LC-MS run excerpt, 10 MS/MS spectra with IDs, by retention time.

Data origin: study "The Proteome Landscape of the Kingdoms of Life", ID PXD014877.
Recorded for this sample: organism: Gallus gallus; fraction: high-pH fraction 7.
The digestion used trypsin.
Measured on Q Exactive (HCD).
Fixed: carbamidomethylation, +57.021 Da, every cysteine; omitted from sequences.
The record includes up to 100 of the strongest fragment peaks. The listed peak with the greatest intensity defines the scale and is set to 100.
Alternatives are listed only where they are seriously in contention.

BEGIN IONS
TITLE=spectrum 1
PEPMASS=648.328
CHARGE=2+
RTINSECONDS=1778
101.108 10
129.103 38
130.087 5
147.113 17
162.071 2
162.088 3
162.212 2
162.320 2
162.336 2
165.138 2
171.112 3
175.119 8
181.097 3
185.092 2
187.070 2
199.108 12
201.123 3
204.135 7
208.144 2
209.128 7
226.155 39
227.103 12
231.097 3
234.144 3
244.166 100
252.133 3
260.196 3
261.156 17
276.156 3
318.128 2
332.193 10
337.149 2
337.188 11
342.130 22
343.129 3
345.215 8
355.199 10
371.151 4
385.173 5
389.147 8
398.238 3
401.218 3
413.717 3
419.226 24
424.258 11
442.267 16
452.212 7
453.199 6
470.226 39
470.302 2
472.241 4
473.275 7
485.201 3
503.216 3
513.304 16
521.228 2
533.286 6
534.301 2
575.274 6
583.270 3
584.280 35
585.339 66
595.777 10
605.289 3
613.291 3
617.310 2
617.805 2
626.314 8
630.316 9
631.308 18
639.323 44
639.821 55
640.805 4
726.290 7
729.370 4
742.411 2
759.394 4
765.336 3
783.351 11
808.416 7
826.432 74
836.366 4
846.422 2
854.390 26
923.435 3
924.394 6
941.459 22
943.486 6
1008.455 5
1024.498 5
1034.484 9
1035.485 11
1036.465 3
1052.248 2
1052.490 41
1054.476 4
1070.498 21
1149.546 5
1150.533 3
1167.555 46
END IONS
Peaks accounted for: y1 +K at 147.113, y2 +P at 244.166, y3 +T at 345.215, y4 +P at 442.267, y5 +A at 513.304, y8 +PSE at 826.432, y8 2+ at 413.717, y9 +D at 941.459, y10 +E at 1070.498, y11 +P at 1167.555, y11 2+ at 584.280, b2 +KP at 226.155, b3 +E at 355.199, b4 +D at 470.226, b7 +PSE at 783.351, b8 +A at 854.390, b10 +PT at 1052.490, b11 +P at 1149.546, b11 2+ at 575.274, y1-H2O at 129.103, y1-NH3 at 130.087, y4-H2O at 424.258, y8-H2O at 808.416, y11-NH3 at 1150.533, b2-H2O at 208.144, b2-NH3 at 209.128, b3-H2O at 337.188, b4-H2O at 452.212, b4-NH3 at 453.199, b7-H2O at 765.336, b10-H2O at 1034.484, a1 at 101.108, a10 at 1024.498, precursor-H2O 2+ at 639.323, precursor-NH3 2+ at 639.821, int. PT-CO at 171.112, int. PT-H2O at 181.097, int. PS at 185.092, int. PT at 199.108, int. PE at 227.103, int. PED at 342.130, int. PSEA at 385.173, int. PSEAPT at 583.270, b10-H2O M+1 at 1035.485
What it could be: {"KPEDPSEAPTPK": "99%"}
Monoisotopic mass: 1294.6405 Da | Protein match: High mobility group protein HMG-I/HMG-Y (HMGA1, A0A8V1A865) | Taxon: Gallus gallus

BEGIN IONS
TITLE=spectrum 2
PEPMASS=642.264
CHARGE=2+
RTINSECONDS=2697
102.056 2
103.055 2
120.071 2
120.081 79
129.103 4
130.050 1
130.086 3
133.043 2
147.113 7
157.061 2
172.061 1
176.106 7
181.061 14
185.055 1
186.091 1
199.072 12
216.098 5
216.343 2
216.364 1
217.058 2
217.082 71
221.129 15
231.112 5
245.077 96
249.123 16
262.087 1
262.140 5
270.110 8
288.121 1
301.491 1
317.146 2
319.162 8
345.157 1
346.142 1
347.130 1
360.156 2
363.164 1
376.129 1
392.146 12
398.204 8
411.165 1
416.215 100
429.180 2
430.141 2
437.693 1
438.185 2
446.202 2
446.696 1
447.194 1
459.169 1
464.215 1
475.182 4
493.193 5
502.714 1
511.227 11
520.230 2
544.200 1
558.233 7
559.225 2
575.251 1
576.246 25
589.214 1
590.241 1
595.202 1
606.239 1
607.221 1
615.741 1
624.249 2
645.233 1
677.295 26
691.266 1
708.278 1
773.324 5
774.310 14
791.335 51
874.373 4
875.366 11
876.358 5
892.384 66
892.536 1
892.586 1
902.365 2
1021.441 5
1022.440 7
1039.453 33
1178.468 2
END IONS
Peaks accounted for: y1 +K at 147.113, y2 +D at 262.140, y3 +G at 319.162, y4 +P at 416.215, y5 +C at 576.246, y6 +T at 677.295, y7 +N at 791.335, y8 +T at 892.384, y8 2+ at 446.696, y9 +F at 1039.453, y9 2+ at 520.230, b2 +DE at 245.077, b3 +F at 392.146, b4 +T at 493.193, b6 +NT at 708.278, y1-H2O at 129.103, y1-NH3 at 130.086, y4-H2O at 398.204, y5-H2O at 558.233, y7-H2O at 773.324, y7-NH3 at 774.310, y8-H2O at 874.373, y8-H2O 2+ at 437.693, y8-NH3 2+ at 438.185, y9-H2O at 1021.441, y9-H2O 2+ at 511.227, b4-H2O at 475.182, a2 at 217.082, int. TN at 216.098, int. FT-CO at 221.129, int. FT-H2O at 231.112, int. FT at 249.123, int. TC at 262.087, int. PGD at 270.110, int. TNT at 317.146, int. FTN-H2O at 345.157, int. FTN at 363.164, int. NTC at 376.129, int. CPGD at 430.141, int. FTNT at 464.215, imm(E) at 102.056, imm(F) at 120.081, imm(C(cam)) at 133.043, y8 2+ M+1 at 447.194, y9-H2O M+1 at 1022.440
What it could be: {"DEFTNTCPGDK": "99%"}
Monoisotopic mass: 1282.5136 Da | Protein match: Chloride intracellular channel 4 (CLIC4, A0A8V0Z0D3) | Taxon: Gallus gallus

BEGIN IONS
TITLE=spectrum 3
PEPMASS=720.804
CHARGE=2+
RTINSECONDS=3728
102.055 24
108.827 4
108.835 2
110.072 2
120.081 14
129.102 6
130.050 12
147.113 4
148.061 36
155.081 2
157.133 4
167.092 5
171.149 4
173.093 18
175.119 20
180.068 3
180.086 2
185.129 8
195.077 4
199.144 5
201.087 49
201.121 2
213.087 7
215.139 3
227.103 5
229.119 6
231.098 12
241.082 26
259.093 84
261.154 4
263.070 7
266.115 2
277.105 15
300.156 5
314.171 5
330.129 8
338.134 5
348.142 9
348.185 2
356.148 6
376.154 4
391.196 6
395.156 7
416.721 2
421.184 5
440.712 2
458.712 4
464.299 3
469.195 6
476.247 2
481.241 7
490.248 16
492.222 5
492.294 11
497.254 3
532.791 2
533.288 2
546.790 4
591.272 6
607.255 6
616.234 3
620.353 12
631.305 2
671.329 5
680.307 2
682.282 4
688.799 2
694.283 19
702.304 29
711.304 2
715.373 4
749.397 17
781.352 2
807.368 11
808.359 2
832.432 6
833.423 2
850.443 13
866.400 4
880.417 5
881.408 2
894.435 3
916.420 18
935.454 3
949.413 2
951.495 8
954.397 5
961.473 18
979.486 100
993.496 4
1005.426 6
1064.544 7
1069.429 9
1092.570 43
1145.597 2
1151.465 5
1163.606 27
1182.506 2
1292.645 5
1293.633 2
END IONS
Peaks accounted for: y1 +K at 147.113, y2 +N at 261.154, y3 +C at 421.184, y4 +A at 492.222, y5 +D at 607.255, y6 +S at 694.283, y7 +L at 807.368, y8 +M(ox) at 954.397, y9 +D at 1069.429, y10 +I at 1182.506, b2 +EE at 259.093, y1-H2O at 129.102, y9-CH4SO at 1005.426, b2-H2O at 241.082, b4-H2O at 469.195, b5-H2O at 616.234, a1 at 102.055, a2 at 231.098, precursor-CH4SO 2+ at 688.799, int. IDM(ox) at 376.154
What it could be: {"EEIDM(ox)LSDACNK": "99%"}
Monoisotopic mass: 1439.5908 Da | Protein match: Mitochondrial proton/calcium exchanger protein (LETM1, Q5ZK33) | Taxon: Gallus gallus

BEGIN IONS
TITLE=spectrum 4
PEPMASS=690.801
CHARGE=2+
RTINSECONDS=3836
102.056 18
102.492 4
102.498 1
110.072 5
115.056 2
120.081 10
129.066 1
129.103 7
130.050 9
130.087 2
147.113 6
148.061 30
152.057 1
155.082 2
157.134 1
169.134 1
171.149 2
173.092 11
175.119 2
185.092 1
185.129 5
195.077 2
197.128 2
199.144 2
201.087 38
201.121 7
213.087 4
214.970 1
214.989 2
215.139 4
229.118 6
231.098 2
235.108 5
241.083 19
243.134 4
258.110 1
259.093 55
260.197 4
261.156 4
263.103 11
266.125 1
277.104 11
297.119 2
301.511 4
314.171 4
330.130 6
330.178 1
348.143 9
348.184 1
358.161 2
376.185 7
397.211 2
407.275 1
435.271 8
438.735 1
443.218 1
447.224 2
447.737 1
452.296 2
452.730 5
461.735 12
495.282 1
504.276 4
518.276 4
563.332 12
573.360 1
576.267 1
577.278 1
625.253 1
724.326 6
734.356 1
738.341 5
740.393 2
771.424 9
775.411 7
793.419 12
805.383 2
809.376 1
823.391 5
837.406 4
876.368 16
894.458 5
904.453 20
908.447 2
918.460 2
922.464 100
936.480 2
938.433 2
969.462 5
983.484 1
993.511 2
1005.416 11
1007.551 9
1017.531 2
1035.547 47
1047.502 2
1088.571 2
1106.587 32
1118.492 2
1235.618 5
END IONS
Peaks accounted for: y1 +K at 147.113, y3 +GG at 261.156, y5 +AD at 447.224, y6 +E at 576.267, y9 +GQD at 876.368, y11 +IE at 1118.492, b2 +FD at 263.103, b3 +I at 376.185, b9 at 1005.416, y1-H2O at 129.103, y1-NH3 at 130.087, a2 at 235.108, imm(E) at 102.056, imm(F) at 120.081
What it could be: {"FDIEGQDEADGGK": "90%"}
Monoisotopic mass: 1379.5841 Da | Protein match: Retinoblastoma-associated protein (RB1, Q90600) | Taxon: Gallus gallus

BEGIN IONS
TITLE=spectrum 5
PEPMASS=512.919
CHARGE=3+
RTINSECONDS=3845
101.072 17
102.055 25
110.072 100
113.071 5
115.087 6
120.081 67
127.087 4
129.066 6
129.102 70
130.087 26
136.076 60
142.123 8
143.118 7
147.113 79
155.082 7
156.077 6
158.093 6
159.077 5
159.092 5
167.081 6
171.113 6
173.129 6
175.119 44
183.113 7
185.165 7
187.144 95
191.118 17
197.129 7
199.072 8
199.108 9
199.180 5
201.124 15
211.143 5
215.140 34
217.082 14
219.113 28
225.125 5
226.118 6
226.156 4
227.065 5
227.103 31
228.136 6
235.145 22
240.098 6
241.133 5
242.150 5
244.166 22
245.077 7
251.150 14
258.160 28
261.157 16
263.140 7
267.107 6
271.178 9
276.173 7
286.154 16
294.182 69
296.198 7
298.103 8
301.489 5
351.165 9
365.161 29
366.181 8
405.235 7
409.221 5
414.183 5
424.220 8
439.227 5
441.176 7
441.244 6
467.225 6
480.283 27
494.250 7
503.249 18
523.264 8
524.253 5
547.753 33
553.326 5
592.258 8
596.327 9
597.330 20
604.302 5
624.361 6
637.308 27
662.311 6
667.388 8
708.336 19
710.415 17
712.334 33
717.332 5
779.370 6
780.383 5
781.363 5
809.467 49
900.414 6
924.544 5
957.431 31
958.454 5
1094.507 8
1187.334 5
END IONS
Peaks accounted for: y1 +K at 147.113, y2 +N at 261.157, y3 +Y at 424.220, y7 at 900.414, y8 +G at 957.431, y9 +H at 1094.507, y9 2+ at 547.753, y10 2+ +I at 604.302, y12 2+ +TD at 712.334, b2 +IT at 215.140, y1-H2O at 129.102, y1-NH3 at 130.087, b2-H2O at 197.129, a2 at 187.144, int. DIH at 366.181, int. TDIH at 467.225, imm(Q) at 101.072, imm(H) at 110.072, imm(F) at 120.081, imm(Y) at 136.076
What it could be: {"ITDIHGNSFQYNK": "99%"}
Monoisotopic mass: 1535.7369 Da

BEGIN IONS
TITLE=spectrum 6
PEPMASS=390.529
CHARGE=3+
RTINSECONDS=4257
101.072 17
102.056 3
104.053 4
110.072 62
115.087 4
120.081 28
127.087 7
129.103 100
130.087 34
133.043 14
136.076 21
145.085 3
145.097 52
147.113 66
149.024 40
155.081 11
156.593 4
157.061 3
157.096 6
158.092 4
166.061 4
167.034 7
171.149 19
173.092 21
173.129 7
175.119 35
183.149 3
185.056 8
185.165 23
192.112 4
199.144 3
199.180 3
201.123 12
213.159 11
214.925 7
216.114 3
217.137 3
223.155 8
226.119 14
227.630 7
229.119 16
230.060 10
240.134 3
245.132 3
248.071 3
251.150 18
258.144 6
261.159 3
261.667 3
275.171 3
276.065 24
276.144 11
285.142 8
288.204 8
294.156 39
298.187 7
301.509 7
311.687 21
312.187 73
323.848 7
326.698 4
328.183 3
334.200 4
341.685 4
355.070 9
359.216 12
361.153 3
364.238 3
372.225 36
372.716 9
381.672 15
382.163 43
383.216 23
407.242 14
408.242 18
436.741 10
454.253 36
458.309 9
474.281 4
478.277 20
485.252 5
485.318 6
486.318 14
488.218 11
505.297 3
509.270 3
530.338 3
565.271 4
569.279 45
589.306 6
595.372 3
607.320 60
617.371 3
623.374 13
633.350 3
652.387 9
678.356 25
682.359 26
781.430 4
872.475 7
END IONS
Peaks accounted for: y1 +R at 175.119, y2 2+ +H at 156.593, y3 +A at 383.216, y3 2+ at 192.112, y4 +A at 454.253, y4 2+ at 227.630, y5 +D at 569.279, y5 2+ at 285.142, y6 +L at 682.359, y6 2+ at 341.685, y7 +V at 781.430, b2 +CD at 276.065, b4 +LV at 488.218, y1-NH3 at 158.092, a1 at 133.043, a2 at 248.071, a3 at 361.153, imm(H) at 110.072
What it could be: {"CDLVLDAAHR": "98%"}
Monoisotopic mass: 1168.5659 Da

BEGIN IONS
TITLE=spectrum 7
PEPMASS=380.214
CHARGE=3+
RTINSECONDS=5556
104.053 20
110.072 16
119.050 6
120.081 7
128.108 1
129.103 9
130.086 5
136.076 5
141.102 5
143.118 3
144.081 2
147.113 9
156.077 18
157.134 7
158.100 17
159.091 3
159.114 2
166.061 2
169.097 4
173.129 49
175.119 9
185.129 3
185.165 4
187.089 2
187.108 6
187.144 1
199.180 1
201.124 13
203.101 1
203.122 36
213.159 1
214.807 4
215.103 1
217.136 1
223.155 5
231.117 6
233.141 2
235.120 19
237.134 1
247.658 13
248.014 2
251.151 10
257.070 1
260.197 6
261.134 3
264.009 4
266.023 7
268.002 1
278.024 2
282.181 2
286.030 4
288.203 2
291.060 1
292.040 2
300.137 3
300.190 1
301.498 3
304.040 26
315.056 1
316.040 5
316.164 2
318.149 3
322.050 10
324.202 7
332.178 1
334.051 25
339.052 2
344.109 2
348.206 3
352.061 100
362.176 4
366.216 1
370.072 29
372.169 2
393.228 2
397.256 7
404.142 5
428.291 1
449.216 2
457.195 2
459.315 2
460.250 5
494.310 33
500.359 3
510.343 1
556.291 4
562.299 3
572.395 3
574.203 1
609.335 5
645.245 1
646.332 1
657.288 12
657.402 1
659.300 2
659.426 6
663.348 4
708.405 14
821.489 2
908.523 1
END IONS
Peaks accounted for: y1 +K at 147.113, y2 +I at 260.197, y3 +H at 397.256, y4 +P at 494.310, y4 2+ at 247.658, y5 +D at 609.335, y6 +V at 708.405, y7 +I at 821.489, b3 +M(ox)VA at 318.149, y1-H2O at 129.103, y1-NH3 at 130.086, b3-H2O at 300.137, imm(M) at 104.053, imm(H) at 110.072
What it could be: {"M(ox)VAIVDPHIK": "99%"}
Monoisotopic mass: 1137.6216 Da | Protein match: Neutral alpha-glucosidase AB (ganabb, F1Q6Z9) | Taxon: Danio rerio

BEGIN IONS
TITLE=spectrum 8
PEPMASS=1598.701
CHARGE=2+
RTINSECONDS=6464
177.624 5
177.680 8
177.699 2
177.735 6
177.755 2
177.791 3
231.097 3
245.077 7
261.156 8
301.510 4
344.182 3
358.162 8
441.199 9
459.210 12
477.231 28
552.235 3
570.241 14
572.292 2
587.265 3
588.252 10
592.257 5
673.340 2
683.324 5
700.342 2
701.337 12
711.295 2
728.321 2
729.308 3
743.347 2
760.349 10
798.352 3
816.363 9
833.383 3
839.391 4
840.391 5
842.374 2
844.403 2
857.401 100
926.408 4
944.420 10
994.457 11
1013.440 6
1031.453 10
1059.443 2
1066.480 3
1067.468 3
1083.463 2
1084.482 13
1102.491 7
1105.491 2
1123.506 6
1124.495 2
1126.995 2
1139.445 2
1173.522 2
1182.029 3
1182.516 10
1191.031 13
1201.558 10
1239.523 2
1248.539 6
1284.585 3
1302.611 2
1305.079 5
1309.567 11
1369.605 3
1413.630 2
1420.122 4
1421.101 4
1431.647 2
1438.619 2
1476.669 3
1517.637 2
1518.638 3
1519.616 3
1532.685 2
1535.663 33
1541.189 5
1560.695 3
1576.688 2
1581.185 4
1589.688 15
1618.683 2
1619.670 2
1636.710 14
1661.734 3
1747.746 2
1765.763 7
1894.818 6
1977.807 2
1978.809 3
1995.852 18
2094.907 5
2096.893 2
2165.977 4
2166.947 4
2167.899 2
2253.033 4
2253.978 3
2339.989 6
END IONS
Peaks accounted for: y2 +NK at 261.156, y4 +SE at 477.231, y5 +D at 592.257, y7 +PA at 760.349, y8 +P at 857.401, y9 +H at 994.457, y10 +E at 1123.506, y12 +GE at 1309.567, y13 +E at 1438.619, y14 +P at 1535.663, y15 +T at 1636.710, y16 +E at 1765.763, y18 +TE at 1995.852, y19 +V at 2094.907, y21 2+ +SA at 1126.995, y22 2+ +Q at 1191.031, y23 2+ +D at 1248.539, y24 2+ +L at 1305.079, y25 2+ +E at 1369.605, y26 2+ +T at 1420.122, y27 2+ +L at 1476.669, y28 2+ +E at 1541.189, b2 +DE at 245.077, b3 +L at 358.162, b4 +T at 459.210, b5 +E at 588.252, b6 +L at 701.337, b7 +D at 816.363, b8 +Q at 944.420, b9 +S at 1031.453, b10 +A at 1102.491, b11 +V at 1201.558, b12 +T at 1302.611, b13 +E at 1431.647, b14 +E at 1560.695, b15 +T at 1661.734, b21 at 2339.989, y8-H2O at 839.391, y10-H2O at 1105.491, y14-H2O at 1517.637, y14-NH3 at 1518.638, y15-NH3 at 1619.670, y16-H2O at 1747.746, y18-NH3 at 1978.809, y22-H2O 2+ at 1182.029, y22-NH3 2+ at 1182.516, y23-H2O 2+ at 1239.523, y28-NH3 2+ at 1532.685, b4-H2O at 441.199, b5-H2O at 570.241, b6-H2O at 683.324, b7-H2O at 798.352, b8-H2O at 926.408, b9-H2O at 1013.440, b10-H2O at 1084.482, b12-H2O at 1284.585, b13-H2O at 1413.630, a6 at 673.340, precursor-H2O 2+ at 1589.688, int. TE at 231.097, int. ELT at 344.182, y8-H2O M+1 at 840.391
What it could be: {"DELTELDQSAVTEETPEGEEHPPADSENK": "99%"}
Monoisotopic mass: 3195.3851 Da

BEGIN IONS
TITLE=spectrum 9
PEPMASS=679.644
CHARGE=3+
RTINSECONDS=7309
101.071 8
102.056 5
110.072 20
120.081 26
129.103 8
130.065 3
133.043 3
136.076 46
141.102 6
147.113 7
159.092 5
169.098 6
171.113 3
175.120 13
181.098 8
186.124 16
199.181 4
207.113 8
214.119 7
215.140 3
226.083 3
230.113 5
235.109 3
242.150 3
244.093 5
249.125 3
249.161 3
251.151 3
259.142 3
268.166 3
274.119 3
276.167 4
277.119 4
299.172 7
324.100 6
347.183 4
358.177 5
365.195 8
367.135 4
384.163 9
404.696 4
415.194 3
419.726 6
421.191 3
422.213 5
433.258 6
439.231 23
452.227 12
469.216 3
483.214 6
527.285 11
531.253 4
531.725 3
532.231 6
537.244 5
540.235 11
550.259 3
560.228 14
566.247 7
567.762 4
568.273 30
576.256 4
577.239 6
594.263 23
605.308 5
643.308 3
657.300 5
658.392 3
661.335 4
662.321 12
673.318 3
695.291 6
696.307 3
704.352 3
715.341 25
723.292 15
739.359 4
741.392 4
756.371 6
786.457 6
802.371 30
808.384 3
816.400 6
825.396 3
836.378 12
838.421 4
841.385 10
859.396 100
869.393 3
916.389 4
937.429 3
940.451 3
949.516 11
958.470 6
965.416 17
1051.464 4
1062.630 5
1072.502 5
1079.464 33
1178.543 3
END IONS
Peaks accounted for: y1 +R at 175.120, y2 +T at 276.167, y3 +Y at 439.231, y4 +E at 568.273, y5 +F at 715.341, y5 2+ at 358.177, y6 +S at 802.371, y7 +G at 859.396, y8 +V at 958.470, y9 +N at 1072.502, y12 2+ +YLE at 739.359, y15 2+ +CVH at 937.429, b2 +YC at 324.100, b4 +VH at 560.228, b5 +Y at 723.292, b6 +L at 836.378, b7 +E at 965.416, b7 2+ at 483.214, b8 +N at 1079.464, b8 2+ at 540.235, b9 +V at 1178.543, y2-NH3 at 259.142, y4-H2O at 550.259, y7-H2O at 841.385, y7-H2O 2+ at 421.191, y8-H2O at 940.451, b8-NH3 2+ at 531.725, a4 at 532.231, a6 at 808.384, a8 at 1051.464, int. NV-CO at 186.124, int. SF-CO at 207.113, int. NV at 214.119, int. EN-H2O at 226.083, int. SF at 235.109, int. EN at 244.093, int. FE-CO at 249.125, int. FE at 277.119, imm(E) at 102.056, imm(H) at 110.072, imm(F) at 120.081, imm(C(cam)) at 133.043, imm(Y) at 136.076
What it could be: {"YCVHYLENVGSFEYTR": "99%"}
Monoisotopic mass: 2035.9098 Da

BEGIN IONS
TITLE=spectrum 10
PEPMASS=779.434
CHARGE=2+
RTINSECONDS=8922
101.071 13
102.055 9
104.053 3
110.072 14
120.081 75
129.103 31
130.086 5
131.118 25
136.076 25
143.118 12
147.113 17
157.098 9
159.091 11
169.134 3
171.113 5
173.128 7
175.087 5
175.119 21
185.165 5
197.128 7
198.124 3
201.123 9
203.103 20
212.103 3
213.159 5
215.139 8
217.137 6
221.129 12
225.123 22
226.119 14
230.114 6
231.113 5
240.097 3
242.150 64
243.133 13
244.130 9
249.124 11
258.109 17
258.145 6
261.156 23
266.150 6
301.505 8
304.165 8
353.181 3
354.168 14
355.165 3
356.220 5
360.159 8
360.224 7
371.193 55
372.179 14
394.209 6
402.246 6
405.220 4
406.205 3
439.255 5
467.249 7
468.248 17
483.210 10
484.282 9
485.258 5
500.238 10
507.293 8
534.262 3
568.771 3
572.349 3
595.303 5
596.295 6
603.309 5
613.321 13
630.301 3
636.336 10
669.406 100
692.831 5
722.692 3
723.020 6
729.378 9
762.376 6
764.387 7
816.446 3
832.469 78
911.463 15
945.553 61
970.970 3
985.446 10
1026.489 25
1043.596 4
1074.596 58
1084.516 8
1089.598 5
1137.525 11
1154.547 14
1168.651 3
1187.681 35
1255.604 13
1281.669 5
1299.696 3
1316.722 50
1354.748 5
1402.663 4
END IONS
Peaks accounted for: y1 +R at 175.119, y3 +QV at 402.246, y5 +GI at 572.349, y6 +P at 669.406, y7 +Y at 832.469, y8 +I at 945.553, y9 +E at 1074.596, y10 +L at 1187.681, y11 +E at 1316.722, b2 +LQ at 242.150, b3 +E at 371.193, b4 +L at 484.282, b5 +E at 613.321, y11-NH3 at 1299.696, b2-NH3 at 225.123, b3-H2O at 353.181, b3-NH3 at 354.168, b4-NH3 at 467.249, b5-H2O at 595.303, b5-NH3 at 596.295, int. GI-CO at 143.118, int. GI at 171.113, int. EL-CO at 215.139, int. QE-CO at 230.114, int. QE-H2O at 240.097, int. EL at 243.133, int. QE at 258.109, int. LEI at 356.220, int. ELE at 372.179, int. ELEI at 485.258, int. QELE at 500.238, imm(Q) at 101.071, imm(E) at 102.055, imm(Y) at 136.076
What it could be: {"LQELEIYPGIQVR": "99%"}
Monoisotopic mass: 1556.8562 Da | Protein match: Dehydrogenase/reductase SDR family member 6 (BDH2, A0A8V0YS74) | Taxon: Gallus gallus